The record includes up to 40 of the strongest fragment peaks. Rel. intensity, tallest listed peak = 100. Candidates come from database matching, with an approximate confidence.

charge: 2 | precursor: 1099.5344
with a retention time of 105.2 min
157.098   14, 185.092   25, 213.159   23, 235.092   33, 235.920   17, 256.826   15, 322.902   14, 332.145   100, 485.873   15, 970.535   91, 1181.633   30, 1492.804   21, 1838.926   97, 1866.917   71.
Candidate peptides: {"LVFPERIDPNPVDSESAPSE": 0.90}
PTMs: none | Formula: C96H148N24O35 | Precursor mass error: +0.2 ppm | Matched intensity: 86% | Bond coverage: 5 of 19 | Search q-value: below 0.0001 | Precursor neutral mass: 2197.054 Da | Order taken from the database: L1-V2, F3-D8, P9-N10, P11-A17, S19-E20
Assigned peaks: 157.098 [int PS-28]; 185.092 [int PS]; 213.159 [b2]; 235.092 [y2]; 332.145 [y3]; 970.535 [b8]; 1181.633 [b10]; 1838.926 [a17]; 1866.917 [b17]

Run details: Sampled organism(s): Rattus norvegicus. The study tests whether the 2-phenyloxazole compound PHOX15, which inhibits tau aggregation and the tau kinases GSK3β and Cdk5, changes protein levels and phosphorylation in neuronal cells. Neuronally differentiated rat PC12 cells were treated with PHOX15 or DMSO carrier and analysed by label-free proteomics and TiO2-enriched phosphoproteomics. Digestion enzyme: trypsin. Instrument for these spectra: Q Exactive.